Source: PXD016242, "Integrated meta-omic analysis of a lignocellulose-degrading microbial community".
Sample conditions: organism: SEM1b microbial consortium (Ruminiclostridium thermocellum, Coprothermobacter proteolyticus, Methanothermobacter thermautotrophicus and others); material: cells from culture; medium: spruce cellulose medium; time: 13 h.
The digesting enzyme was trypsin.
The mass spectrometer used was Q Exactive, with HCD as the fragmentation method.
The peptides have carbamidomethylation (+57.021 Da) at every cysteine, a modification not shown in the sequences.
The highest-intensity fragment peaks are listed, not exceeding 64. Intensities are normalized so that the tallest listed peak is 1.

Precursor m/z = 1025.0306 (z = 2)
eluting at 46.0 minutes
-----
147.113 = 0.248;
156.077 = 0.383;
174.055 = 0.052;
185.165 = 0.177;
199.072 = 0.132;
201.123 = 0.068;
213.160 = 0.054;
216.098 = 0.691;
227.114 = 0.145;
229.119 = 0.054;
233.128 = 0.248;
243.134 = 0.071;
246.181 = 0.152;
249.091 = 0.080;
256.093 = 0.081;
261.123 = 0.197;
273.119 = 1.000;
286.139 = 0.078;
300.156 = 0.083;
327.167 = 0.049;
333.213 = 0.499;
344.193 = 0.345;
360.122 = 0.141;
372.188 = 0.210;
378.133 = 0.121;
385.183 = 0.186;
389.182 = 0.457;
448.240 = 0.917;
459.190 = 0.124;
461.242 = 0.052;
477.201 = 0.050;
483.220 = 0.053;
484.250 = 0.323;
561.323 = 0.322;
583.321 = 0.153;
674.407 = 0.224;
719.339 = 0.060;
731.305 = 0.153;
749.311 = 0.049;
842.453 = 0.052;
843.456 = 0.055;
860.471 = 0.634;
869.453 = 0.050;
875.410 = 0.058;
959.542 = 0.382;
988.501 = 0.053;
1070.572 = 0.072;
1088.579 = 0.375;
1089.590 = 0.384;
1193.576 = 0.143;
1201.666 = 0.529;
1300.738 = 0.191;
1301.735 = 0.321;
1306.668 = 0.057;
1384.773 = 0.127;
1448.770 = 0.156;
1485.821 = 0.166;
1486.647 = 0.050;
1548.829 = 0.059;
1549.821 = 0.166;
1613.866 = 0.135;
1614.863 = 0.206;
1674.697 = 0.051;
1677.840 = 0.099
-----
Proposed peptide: SQGVETM(ox)VLEVGELLN(deam)SVK
Est. probability: 0.99
Other possibilities: none
Molecular formula: C87H149N21O33S
Calculated monoisotopic mass: 2048.0347 Da
Cleavages seen: 15 of 18
Taxon: Acetivibrio thermocellus
Identified fragments:
-----
147.113 = 0.248 = y1;
156.077 = 0.383 = n/a;
174.055 = 0.052 = n/a;
185.165 = 0.177 = VL-CO internal;
199.072 = 0.132 = b2-NH3;
201.123 = 0.068 = VE-CO internal;
213.160 = 0.054 = VL internal;
216.098 = 0.691 = b2;
227.114 = 0.145 = n/a;
229.119 = 0.054 = VE internal;
233.128 = 0.248 = n/a;
243.134 = 0.071 = LE internal;
246.181 = 0.152 = y2;
249.091 = 0.080 = TM(ox) internal;
256.093 = 0.081 = b3-NH3;
261.123 = 0.197 = n/a;
273.119 = 1.000 = b3;
286.139 = 0.078 = GVE internal;
300.156 = 0.083 = GEL internal;
327.167 = 0.049 = n/a;
333.213 = 0.499 = y3;
344.193 = 0.345 = a4;
360.122 = 0.141 = ETM(ox)-H2O internal;
372.188 = 0.210 = b4;
378.133 = 0.121 = ETM(ox) internal;
385.183 = 0.186 = n/a;
389.182 = 0.457 = n/a;
448.240 = 0.917 = y4;
459.190 = 0.124 = n/a;
461.242 = 0.052 = TM(ox)VL internal;
477.201 = 0.050 = VETM(ox) internal;
483.220 = 0.053 = b5-H2O;
484.250 = 0.323 = n/a;
561.323 = 0.322 = y5;
583.321 = 0.153 = n/a;
674.407 = 0.224 = y6;
719.339 = 0.060 = n/a;
731.305 = 0.153 = b7-H2O;
749.311 = 0.049 = b7;
842.453 = 0.052 = y8-H2O;
843.456 = 0.055 = y8-H2O iso1;
860.471 = 0.634 = y8;
869.453 = 0.050 = n/a;
875.410 = 0.058 = n/a;
959.542 = 0.382 = y9;
988.501 = 0.053 = n/a;
1070.572 = 0.072 = y10-H2O;
1088.579 = 0.375 = y10;
1089.590 = 0.384 = y10 iso1;
1193.576 = 0.143 = n/a;
1201.666 = 0.529 = y11;
1300.738 = 0.191 = y12;
1301.735 = 0.321 = n/a;
1306.668 = 0.057 = n/a;
1384.773 = 0.127 = n/a;
1448.770 = 0.156 = n/a;
1485.821 = 0.166 = n/a;
1486.647 = 0.050 = n/a;
1548.829 = 0.059 = y14;
1549.821 = 0.166 = n/a;
1613.866 = 0.135 = y15-CH4SO;
1614.863 = 0.206 = y15-CH4SO iso1;
1674.697 = 0.051 = n/a;
1677.840 = 0.099 = n/a
-----